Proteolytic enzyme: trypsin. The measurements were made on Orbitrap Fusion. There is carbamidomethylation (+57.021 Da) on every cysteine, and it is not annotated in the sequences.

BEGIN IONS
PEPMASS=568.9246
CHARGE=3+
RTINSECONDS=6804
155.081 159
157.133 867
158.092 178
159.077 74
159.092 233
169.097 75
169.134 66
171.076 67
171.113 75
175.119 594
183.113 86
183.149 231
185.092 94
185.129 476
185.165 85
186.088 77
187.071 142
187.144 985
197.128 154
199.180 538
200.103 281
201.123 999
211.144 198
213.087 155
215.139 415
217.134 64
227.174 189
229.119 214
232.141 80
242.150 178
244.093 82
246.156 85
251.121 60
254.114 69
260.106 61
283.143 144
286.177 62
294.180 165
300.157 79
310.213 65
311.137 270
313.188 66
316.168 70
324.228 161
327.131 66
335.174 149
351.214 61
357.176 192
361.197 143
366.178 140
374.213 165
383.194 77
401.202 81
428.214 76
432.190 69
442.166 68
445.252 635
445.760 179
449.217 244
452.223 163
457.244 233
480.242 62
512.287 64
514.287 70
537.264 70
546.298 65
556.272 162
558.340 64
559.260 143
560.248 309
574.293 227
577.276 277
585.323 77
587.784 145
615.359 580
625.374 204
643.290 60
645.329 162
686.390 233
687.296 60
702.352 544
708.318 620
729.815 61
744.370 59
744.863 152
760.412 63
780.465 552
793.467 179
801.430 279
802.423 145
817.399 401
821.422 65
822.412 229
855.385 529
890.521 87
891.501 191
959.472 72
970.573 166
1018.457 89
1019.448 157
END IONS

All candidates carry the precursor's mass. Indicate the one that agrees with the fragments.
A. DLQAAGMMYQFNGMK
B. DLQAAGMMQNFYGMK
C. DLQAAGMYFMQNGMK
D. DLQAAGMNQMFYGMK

DLQAAGMYFMQNGMK, listed as C. The counts of b and y ions that match are 7 for A, 6 for B, 10 for C and 6 for D.

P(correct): 0.99
Assigned peaks: 201.123 = a(2)+ | 229.119 = b(2)+ | 335.174 = y(3)+ | 357.176 = b(3)+ | 428.214 = b(4)+ | 432.190 = y(4)-NH3+ | 449.217 = y(4)+ | 556.272 = b(6)+ | 560.248 = y(5)-NH3+ | 577.276 = y(5)+ | 708.318 = y(6)+ | 855.385 = y(7)+ | 1018.457 = y(8)+
Likely also present: LALTDLAMADAGIAQAR (3+), giving 175.119 = y(1)+ | 185.129 = b(2)+ | 246.156 = y(2)+ | 374.213 = y(3)+ | 445.252 = y(4)+ | 514.287 = b(5)+ | 558.340 = y(5)+ | 615.359 = y(6)+ | 686.390 = y(7)+